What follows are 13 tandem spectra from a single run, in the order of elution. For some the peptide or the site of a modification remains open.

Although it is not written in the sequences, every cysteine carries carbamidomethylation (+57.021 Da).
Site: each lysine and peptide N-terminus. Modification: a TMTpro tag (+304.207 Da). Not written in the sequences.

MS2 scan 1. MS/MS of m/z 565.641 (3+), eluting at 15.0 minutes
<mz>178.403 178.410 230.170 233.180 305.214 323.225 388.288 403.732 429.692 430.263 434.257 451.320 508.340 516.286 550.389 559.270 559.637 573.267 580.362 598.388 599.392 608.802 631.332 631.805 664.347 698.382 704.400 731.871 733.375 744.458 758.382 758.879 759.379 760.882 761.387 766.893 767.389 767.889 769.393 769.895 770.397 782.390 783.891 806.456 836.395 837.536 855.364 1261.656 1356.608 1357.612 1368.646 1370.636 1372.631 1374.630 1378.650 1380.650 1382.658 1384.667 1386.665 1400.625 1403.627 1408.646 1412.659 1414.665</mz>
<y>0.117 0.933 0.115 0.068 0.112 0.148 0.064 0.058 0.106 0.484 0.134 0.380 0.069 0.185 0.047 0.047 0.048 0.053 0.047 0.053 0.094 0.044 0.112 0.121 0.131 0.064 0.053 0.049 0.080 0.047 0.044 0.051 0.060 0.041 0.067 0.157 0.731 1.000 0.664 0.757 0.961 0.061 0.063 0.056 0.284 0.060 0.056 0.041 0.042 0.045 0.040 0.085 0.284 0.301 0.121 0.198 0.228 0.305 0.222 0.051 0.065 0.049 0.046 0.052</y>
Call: ETEGDVTSVK with a sodium ion in place of a proton (+21.982 Da) (unlocalised)
Posterior probability: 0.40
Alternatives: something else (prob. 0.60)
Ions assigned:
- 305.214: cleaved tag
- 434.257: b1
- 451.320: y1
- 516.286: y7 2+
- 550.389: y2
- 559.637: prec-H2O 3+
- 631.332: y9 2+
- 664.347: b3
- 837.536: y5
- 1261.656: y9

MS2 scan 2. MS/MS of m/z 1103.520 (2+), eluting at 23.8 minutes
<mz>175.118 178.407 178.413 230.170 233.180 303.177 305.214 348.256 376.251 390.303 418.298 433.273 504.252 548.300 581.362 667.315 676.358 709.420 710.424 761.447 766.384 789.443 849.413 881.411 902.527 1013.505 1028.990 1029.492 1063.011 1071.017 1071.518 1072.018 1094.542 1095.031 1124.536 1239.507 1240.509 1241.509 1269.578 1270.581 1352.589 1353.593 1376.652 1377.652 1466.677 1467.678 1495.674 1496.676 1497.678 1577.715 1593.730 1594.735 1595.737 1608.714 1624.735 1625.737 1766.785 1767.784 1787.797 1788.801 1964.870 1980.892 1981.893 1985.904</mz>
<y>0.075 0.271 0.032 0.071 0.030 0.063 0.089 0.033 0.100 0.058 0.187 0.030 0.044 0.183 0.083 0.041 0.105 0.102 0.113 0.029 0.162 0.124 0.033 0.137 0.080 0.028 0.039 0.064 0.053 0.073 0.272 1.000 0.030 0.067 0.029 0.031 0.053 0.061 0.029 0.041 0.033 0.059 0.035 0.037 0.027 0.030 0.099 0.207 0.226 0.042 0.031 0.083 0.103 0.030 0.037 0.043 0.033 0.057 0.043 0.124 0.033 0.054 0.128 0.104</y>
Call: AGDQIICM[Oxidation]DDVYGGTNR isolated at M+1
Posterior probability: 0.99
Molecular formula: C84[13C]7H146N24[15N]2O33S2; Calculated mass: 2204.0163 Da; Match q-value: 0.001; Taxon: Homo sapiens
Ions assigned:
- 175.118: y1
- 305.214: cleaved tag
- 348.256: a1
- 376.251: b1
- 433.273: b2
- 504.252: y5
- 548.300: b3
- 667.315: y6
- 676.358: b4
- 761.447: a5
- 766.384: y7
- 789.443: b5
- 881.411: y8
- 902.527: b6
- 1071.017: prec-CH4SO 2+
- 1071.518: prec-CH4SO 2+ M+1
- 1239.507: y11-CH4SO
- 1240.509: y11-CH4SO M+1
- 1241.509: y11-CH4SO M+2
- 1352.589: y12-CH4SO
- 1353.593: y12-CH4SO M+1
- 1593.730: y14-CH4SO
- 1594.735: y14-CH4SO M+1
- 1595.737: y14-CH4SO M+2

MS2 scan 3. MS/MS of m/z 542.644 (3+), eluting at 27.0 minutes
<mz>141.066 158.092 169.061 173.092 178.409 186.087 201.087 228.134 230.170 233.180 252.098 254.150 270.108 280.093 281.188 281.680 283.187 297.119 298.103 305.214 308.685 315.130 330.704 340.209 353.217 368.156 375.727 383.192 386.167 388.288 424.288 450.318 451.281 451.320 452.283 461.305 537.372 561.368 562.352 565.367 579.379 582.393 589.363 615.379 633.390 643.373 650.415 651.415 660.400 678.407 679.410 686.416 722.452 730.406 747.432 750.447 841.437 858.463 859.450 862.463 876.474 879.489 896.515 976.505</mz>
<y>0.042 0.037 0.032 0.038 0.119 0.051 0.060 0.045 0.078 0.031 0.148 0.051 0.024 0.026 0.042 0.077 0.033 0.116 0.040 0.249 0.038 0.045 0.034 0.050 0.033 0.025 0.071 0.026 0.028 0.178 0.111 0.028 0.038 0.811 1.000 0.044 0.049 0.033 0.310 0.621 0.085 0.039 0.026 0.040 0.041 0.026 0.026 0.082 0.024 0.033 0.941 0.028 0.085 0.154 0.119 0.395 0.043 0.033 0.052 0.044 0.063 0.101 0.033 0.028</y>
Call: FLNAEN[Ammonia-loss]AQK
Posterior probability: 0.75
Alternatives: something else (prob. 0.25)
Ions assigned:
- 141.066: int N[Ammonia-loss]A-CO
- 158.092: int NA-CO
- 169.061: int N[Ammonia-loss]A
- 173.092: int AE-CO
- 186.087: int NA
- 201.087: int AE
- 228.134: int LN
- 280.093: int AEN[Ammonia-loss]-H2O
- 281.680: y2-NH3 2+
- 297.119: int N[Ammonia-loss]AQ
- 298.103: int AEN[Ammonia-loss]
- 305.214: cleaved tag
- 315.130: int NAE
- 424.288: a1
- 451.320: y1
- 452.283: b1
- 537.372: a2
- 561.368: y2-H2O
- 562.352: y2-NH3
- 565.367: b2
- 579.379: y2
- 633.390: y3-NH3
- 650.415: y3
- 651.415: a3
- 679.410: b3
- 722.452: a4
- 730.406: y4-NH3
- 747.432: y4
- 750.447: b4
- 858.463: y5-H2O
- 859.450: y5-NH3
- 862.463: b5-NH3
- 876.474: y5
- 879.489: b5
- 976.505: b6

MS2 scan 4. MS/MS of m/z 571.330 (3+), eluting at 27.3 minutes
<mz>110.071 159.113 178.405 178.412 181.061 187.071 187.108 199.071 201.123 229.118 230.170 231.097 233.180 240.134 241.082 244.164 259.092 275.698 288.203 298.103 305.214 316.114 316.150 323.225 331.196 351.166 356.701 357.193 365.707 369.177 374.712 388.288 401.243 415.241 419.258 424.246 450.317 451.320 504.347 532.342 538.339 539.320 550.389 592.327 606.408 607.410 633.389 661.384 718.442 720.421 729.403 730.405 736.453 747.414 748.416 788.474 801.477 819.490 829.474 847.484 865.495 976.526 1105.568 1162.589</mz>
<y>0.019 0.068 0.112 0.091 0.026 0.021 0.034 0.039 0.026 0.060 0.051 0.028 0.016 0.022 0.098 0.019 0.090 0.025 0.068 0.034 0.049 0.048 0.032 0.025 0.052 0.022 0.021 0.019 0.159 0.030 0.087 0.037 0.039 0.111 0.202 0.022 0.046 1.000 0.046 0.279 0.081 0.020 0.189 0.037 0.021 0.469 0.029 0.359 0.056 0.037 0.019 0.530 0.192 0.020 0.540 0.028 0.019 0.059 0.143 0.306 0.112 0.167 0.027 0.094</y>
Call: NIESVEEGVK
Posterior probability: 0.99
Molecular formula: C62[13C]14H128N14[15N]4O25; Calculated mass: 1710.9649 Da; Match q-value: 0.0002; Taxon: Homo sapiens; Termini: one end was not made by the enzyme
Ions assigned:
- 159.113: int SV-CO
- 187.071: int EG
- 187.108: int SV
- 201.123: int VE-CO
- 229.118: int VE
- 231.097: int EE-CO
- 241.082: int EE-H2O
- 259.092: int EE
- 275.698: y2 2+
- 298.103: int EEG-H2O
- 305.214: cleaved tag
- 316.114: int EEG
- 316.150: int ESV
- 419.258: b1
- 424.246: y5-H2O 2+
- 451.320: y1
- 504.347: a2
- 532.342: b2
- 550.389: y2
- 607.410: y3
- 633.389: a3
- 661.384: b3
- 718.442: y4-H2O
- 720.421: a4
- 730.405: b4-H2O
- 736.453: y4
- 748.416: b4
- 819.490: a5
- 829.474: b5-H2O
- 847.484: b5
- 865.495: y5
- 976.526: b6
- 1105.568: b7
- 1162.589: b8

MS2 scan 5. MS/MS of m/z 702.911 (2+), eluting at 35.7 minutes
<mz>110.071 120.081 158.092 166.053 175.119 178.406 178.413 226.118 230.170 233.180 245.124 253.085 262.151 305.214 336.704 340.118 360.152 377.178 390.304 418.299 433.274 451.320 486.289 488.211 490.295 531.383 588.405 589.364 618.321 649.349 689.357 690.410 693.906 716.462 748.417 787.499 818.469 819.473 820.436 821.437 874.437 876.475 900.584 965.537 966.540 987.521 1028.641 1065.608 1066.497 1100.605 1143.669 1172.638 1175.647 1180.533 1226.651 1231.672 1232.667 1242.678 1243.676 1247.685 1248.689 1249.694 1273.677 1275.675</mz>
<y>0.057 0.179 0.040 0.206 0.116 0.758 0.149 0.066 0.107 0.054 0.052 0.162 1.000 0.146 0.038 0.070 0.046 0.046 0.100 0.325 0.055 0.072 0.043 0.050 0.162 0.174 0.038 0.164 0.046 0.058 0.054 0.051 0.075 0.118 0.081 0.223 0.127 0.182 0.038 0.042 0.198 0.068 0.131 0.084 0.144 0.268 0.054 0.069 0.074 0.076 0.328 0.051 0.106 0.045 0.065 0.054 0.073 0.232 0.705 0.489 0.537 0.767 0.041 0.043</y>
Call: LLGQALQDSR
Posterior probability: 0.99
Molecular formula: C54[13C]7H106N16[15N]2O19; Calculated mass: 1403.8057 Da; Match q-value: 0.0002; Taxon: Homo sapiens; Termini: one end was not made by the enzyme
Ions assigned:
- 158.092: y1-NH3
- 175.119: y1
- 245.124: y2-NH3
- 262.151: y2
- 305.214: cleaved tag
- 360.152: y3-NH3
- 377.178: y3
- 390.304: a1
- 418.299: b1
- 488.211: y4-NH3
- 531.383: b2
- 588.405: b3
- 618.321: y5
- 689.357: y6
- 693.906: prec-H2O 2+
- 716.462: b4
- 787.499: b5
- 874.437: y8
- 900.584: b6
- 987.521: y9
- 1028.641: b7
- 1143.669: b8

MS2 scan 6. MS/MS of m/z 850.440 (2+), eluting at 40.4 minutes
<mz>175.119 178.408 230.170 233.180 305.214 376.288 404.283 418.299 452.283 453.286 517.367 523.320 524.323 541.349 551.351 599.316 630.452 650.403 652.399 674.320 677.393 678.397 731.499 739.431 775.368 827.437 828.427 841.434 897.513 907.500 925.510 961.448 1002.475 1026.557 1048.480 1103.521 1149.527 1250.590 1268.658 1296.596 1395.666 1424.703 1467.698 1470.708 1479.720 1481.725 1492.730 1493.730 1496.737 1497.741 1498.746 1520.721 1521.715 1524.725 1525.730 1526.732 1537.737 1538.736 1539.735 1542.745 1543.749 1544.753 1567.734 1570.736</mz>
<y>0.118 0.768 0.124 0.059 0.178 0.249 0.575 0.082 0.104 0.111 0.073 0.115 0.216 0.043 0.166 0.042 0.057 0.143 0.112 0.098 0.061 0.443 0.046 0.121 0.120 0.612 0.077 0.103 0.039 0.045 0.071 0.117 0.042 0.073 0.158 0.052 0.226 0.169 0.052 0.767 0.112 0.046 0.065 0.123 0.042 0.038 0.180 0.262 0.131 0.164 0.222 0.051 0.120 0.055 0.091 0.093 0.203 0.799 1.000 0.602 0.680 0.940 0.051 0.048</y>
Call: VFTSWTGGGAAAS[Formyl]R
Posterior probability: 0.85
Alternatives: something else (prob. 0.15)
Molecular formula: C69[13C]7H115N19[15N]2O23; Calculated mass: 1698.8650 Da; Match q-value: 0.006; Taxon: Achromobacter lyticus
Ions assigned:
- 175.119: y1
- 305.214: cleaved tag
- 376.288: a1
- 404.283: b1
- 551.351: b2
- 652.399: b3
- 674.320: y8
- 739.431: b4
- 775.368: y9
- 841.434: prec-H2O 2+
- 897.513: a5
- 907.500: b5-H2O
- 925.510: b5
- 961.448: y10
- 1026.557: b6
- 1048.480: y11
- 1149.527: y12
- 1268.658: b10
- 1296.596: y13

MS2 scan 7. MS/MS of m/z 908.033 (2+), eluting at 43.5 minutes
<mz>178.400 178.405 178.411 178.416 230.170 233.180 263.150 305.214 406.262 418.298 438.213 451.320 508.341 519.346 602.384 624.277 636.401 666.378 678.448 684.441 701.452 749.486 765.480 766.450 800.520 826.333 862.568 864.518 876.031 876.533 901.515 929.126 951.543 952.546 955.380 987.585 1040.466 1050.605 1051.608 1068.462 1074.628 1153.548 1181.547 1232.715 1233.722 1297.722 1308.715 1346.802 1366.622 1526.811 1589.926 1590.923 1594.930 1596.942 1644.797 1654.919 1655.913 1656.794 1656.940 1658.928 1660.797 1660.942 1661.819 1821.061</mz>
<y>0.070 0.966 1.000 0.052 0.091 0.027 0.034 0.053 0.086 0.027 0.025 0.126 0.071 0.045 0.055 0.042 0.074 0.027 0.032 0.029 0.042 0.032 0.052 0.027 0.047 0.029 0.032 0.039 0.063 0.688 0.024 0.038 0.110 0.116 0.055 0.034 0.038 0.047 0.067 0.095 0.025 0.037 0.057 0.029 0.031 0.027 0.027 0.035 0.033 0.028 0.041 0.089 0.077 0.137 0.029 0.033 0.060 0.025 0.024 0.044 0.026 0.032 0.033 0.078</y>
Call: TLM[Oxidation]VVGESGLGK
Posterior probability: 0.90
Molecular formula: C67[13C]14H141N15[15N]4O24S; Calculated mass: 1814.0469 Da; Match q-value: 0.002; Termini: one end was not made by the enzyme
Ions assigned:
- 305.214: cleaved tag
- 406.262: b1
- 451.320: y1
- 508.341: y2
- 519.346: b2
- 602.384: b3-CH4SO
- 666.378: b3
- 678.448: y4
- 701.452: b4-CH4SO
- 765.480: y5
- 800.520: b5-CH4SO
- 864.518: b5
- 876.031: prec-CH4SO 2+
- 951.543: y7
- 952.546: y7 M+1
- 1050.605: y8
- 1232.715: y10-CH4SO
- 1233.722: y10-CH4SO M+1

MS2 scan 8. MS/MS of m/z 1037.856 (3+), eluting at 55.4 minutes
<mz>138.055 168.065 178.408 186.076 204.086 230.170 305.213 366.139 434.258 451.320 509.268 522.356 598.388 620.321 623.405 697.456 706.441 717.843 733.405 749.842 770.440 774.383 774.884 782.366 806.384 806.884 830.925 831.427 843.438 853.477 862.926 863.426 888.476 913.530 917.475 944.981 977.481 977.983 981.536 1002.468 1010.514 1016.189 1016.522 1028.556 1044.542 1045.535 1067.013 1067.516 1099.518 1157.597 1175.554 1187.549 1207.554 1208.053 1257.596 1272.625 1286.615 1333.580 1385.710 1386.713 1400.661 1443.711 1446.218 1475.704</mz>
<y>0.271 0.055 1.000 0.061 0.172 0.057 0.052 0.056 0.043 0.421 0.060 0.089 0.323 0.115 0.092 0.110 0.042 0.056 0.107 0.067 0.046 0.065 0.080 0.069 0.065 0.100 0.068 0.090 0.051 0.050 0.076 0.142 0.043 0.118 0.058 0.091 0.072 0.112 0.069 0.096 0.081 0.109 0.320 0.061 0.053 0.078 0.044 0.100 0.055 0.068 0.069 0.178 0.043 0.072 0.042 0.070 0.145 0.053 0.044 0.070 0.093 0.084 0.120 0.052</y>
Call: SSRPSM[Oxidation]DSEGGSLLLDEDSEVFK isolated at M+2
Posterior probability: 0.90
Molecular formula: C119[13C]14H215N29[15N]4O49S; Calculated mass: 3108.5418 Da; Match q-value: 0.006; Taxon: Homo sapiens
Ions assigned:
- 305.213: cleaved tag
- 451.320: y1
- 598.388: y2
- 697.456: y3
- 749.842: b12 2+
- 806.384: b13 2+
- 806.884: b13 2+ M+1
- 862.926: b14 2+
- 863.426: b14 2+ M+1
- 913.530: y5
- 1028.556: y6
- 1157.597: y7
- 1272.625: y8
- 1385.710: y9
- 1386.713: y9 M+1

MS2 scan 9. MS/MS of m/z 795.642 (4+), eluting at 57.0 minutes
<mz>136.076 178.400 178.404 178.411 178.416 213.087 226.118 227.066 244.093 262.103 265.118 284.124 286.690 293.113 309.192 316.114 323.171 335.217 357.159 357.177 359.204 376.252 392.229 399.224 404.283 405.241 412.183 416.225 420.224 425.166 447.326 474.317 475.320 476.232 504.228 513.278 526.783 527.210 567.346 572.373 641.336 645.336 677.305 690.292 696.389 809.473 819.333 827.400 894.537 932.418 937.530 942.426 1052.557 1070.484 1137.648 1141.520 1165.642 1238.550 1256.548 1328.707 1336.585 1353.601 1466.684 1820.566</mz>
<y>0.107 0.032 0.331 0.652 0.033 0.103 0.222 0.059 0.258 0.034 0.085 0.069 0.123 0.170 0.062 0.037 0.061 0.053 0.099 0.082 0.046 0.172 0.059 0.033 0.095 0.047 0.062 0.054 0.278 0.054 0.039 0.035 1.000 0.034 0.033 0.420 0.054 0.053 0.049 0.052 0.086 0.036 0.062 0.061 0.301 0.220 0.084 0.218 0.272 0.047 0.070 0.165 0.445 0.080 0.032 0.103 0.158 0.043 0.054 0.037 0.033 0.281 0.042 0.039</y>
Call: AVPPPQPQMFGEELPDAQDGEQPGPSR isolated at M+1
Posterior probability: 0.99
Molecular formula: C132[13C]7H213N35[15N]2O46S; Calculated mass: 3177.5362 Da; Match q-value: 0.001; Taxon: Homo sapiens
Ions assigned:
- 284.124: int PDA
- 316.114: int GEE
- 323.171: int PPQ
- 357.159: int PQM
- 359.204: y3
- 376.252: b1
- 412.183: int PDAQ
- 416.225: y4
- 420.224: int PPPQ
- 447.326: a2
- 475.320: b2
- 504.228: int PQMF
- 513.278: y5
- 527.210: int PDAQD
- 572.373: b3
- 641.336: y6
- 645.336: int PPPQPQ
- 677.305: y13 2+
- 690.292: int PQMFGE
- 827.400: y8
- 894.537: b6
- 942.426: y9
- 1070.484: y10
- 1141.520: y11
- 1256.548: y12
- 1336.585: y13-NH3
- 1353.601: y13
- 1466.684: y14

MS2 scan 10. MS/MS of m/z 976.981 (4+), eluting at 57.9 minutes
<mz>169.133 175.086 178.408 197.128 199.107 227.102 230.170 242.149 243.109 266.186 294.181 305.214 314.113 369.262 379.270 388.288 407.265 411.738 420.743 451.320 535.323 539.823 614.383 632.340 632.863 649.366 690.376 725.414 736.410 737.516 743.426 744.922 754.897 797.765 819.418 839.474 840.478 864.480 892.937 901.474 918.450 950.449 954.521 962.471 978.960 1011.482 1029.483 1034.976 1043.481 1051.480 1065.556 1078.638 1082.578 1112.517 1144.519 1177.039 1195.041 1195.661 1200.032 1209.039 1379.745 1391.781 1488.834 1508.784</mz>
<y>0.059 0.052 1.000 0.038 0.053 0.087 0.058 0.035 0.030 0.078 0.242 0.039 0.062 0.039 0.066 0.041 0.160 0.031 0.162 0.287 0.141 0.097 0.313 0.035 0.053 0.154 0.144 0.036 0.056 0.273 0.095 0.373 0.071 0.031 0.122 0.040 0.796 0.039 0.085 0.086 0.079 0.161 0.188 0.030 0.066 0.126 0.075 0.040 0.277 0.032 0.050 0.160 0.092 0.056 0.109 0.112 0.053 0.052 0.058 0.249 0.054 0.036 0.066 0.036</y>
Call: KPEDWDEEM[Dioxidation]DGEWEPPVIQNPEYK
Posterior probability: 0.60
Alternatives: KPEDWDEEMDGEW[Dioxidation]EPPVIQNPEYK (prob. 0.25); something else (prob. 0.15)
Taxon: Homo sapiens
Ions assigned for the leading candidate:
- 169.133: int PV-CO
- 197.128: int PV
- 199.107: int PE-CO
- 227.102: int PE
- 242.149: int IQ
- 243.109: int QN
- 294.181: int PPV
- 305.214: cleaved tag
- 369.262: b1 2+
- 407.265: int PPVI
- 411.738: y4-H2O 2+
- 420.743: y4 2+
- 451.320: y1
- 535.323: int PPVIQ
- 539.823: b4 2+
- 614.383: y2
- 632.863: b5 2+
- 649.366: int PPVIQN
- 690.376: b6 2+
- 725.414: y3-H2O
- 736.410: y10-NH3 2+
- 737.516: b1
- 743.426: y3
- 744.922: y10 2+
- 754.897: b7 2+
- 819.418: b8 2+
- 840.478: y4
- 954.521: y5
- 1051.480: b12 2+
- 1065.556: y6-NH3
- 1078.638: b4
- 1082.578: y6
- 1144.519: b13 2+
- 1195.661: y7
- 1200.032: b14-H2O 2+
- 1209.039: b14 2+
- 1379.745: b6
- 1391.781: y9
- 1488.834: y10
- 1508.784: b7

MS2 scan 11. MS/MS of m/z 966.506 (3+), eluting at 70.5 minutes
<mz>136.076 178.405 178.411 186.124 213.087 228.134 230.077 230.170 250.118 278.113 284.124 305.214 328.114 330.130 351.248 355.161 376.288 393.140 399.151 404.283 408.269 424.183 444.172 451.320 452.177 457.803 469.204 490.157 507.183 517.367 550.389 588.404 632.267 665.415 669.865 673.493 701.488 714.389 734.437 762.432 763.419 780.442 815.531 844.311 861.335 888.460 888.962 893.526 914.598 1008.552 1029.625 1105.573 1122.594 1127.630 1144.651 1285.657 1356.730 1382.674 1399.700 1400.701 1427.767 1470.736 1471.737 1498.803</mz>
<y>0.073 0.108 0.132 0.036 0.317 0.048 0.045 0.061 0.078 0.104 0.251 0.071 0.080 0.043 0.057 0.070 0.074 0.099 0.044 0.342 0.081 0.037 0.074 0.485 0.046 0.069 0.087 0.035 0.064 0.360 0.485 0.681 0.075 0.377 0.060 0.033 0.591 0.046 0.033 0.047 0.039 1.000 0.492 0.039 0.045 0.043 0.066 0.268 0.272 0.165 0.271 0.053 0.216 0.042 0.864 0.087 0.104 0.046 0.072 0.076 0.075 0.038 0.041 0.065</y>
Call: VIAINVDDPDAANYNDIN[Deamidated]DVK
Posterior probability: 0.99
Molecular formula: C114[13C]14H203N27[15N]4O44; Calculated mass: 2896.4951 Da; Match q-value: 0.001; Taxon: Homo sapiens
Ions assigned:
- 136.076: imm Y
- 213.087: int DP
- 228.134: int IN
- 230.077: int ND
- 250.118: int NY-CO
- 278.113: int NY
- 284.124: int PDA
- 305.214: cleaved tag
- 328.114: int DDP
- 330.130: int VDD
- 355.161: int PDAA
- 376.288: a1
- 393.140: int YND
- 399.151: int DPDA
- 404.283: b1
- 444.172: int NVDD
- 451.320: y1
- 469.204: int PDAAN
- 507.183: int NYND
- 517.367: b2
- 550.389: y2
- 588.404: b3
- 632.267: int PDAANY
- 665.415: y3
- 673.493: a4
- 701.488: b4
- 762.432: y4-H2O
- 763.419: y4-NH3
- 780.442: y4
- 815.531: b5
- 893.526: y5
- 914.598: b6
- 1008.552: y6
- 1029.625: b7
- 1105.573: y7-NH3
- 1122.594: y7
- 1127.630: b8-NH3
- 1144.651: b8
- 1285.657: y8
- 1356.730: b10
- 1382.674: y9-NH3
- 1399.700: y9
- 1400.701: y9 M+1
- 1427.767: b11
- 1470.736: y10
- 1471.737: y10 M+1
- 1498.803: b12

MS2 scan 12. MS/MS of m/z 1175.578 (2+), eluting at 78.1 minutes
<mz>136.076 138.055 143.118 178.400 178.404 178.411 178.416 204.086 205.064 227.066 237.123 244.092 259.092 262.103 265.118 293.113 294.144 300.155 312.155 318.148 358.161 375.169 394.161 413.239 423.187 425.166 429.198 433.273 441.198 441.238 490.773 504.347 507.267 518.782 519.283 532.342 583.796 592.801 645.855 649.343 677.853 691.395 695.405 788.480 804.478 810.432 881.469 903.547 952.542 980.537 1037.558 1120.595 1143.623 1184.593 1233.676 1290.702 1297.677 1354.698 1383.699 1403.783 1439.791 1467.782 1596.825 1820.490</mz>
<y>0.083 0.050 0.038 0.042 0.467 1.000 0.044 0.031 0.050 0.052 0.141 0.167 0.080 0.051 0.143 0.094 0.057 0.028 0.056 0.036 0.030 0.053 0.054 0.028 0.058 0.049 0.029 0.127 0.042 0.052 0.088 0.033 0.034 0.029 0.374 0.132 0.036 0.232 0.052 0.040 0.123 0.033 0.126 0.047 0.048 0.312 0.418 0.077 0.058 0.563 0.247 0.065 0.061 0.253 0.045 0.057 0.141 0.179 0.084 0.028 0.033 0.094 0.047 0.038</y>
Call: QVYDAVGM[Oxidation]LGIEEVTYEN
Posterior probability: 0.99
Molecular formula: C97[13C]7H161N21[15N]2O36S; Calculated mass: 2349.1371 Da; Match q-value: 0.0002; Taxon: Homo sapiens; Termini: one end was not made by the enzyme
Ions assigned:
- 136.076: imm Y
- 205.064: int GM[Oxidation]
- 237.123: int TY-CO
- 244.092: y2-H2O
- 259.092: int EE
- 262.103: y2
- 265.118: int TY
- 293.113: int YE
- 300.155: int GIE
- 318.148: int GM[Oxidation]L
- 358.161: int EEV
- 375.169: int AVGM[Oxidation]
- 394.161: int TYE
- 413.239: int LGIE
- 425.166: y3
- 429.198: int GIEE
- 433.273: b1
- 504.347: a2
- 532.342: b2
- 695.405: b3
- 810.432: b4
- 881.469: b5
- 952.542: a6
- 980.537: b6
- 1037.558: b7
- 1120.595: b8-CH4SO
- 1184.593: b8
- 1233.676: b9-CH4SO
- 1290.702: b10-CH4SO
- 1297.677: b9
- 1354.698: b10
- 1403.783: b11-CH4SO
- 1439.791: a11
- 1467.782: b11
- 1596.825: b12

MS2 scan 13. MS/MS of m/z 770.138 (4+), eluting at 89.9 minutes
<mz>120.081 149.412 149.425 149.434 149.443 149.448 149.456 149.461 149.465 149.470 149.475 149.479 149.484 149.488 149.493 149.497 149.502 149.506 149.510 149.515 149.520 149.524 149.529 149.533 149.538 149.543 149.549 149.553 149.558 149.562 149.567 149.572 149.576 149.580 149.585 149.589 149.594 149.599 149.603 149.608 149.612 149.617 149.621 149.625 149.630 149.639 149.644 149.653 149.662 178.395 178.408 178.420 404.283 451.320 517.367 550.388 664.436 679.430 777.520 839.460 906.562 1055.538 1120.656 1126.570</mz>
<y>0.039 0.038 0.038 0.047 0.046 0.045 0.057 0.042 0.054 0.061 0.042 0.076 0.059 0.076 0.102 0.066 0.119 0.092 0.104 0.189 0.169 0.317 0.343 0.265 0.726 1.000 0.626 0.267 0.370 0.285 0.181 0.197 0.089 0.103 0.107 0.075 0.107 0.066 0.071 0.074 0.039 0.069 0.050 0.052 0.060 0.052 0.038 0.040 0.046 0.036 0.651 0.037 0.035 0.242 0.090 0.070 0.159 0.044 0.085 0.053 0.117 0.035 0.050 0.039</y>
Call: VIFLEVDVDDCQDVASECEVK
Posterior probability: 0.90
Molecular formula: C120[13C]14H215N27[15N]4O46S2; Calculated mass: 3076.5230 Da; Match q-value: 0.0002; Taxon: Homo sapiens; Termini: one end was not made by the enzyme
Ions assigned:
- 120.081: imm F
- 404.283: b1
- 451.320: y1
- 517.367: b2
- 550.388: y2
- 664.436: b3
- 679.430: y3
- 777.520: b4
- 839.460: y4
- 906.562: b5
- 1055.538: y6
- 1120.656: b7
- 1126.570: y7

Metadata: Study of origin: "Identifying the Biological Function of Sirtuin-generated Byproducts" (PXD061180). The analysed material came from Homo sapiens. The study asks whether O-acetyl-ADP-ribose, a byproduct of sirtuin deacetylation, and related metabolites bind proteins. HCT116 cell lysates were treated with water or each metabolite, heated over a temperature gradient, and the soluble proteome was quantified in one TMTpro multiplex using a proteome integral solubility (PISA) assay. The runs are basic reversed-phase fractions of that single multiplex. Sample details: strain: HCT116; material: cell lysate; extract: soluble fraction after 48-58 °C heat gradient; multiplexed treatments: water control, O-acetyl-ADP-ribose, ADP-ribose, nicotinamide, NAD, AMP (1 mM each). Peptides were generated by digestion with trypsin. Fragment spectra were generated by HCD and measured on Orbitrap Fusion Lumos.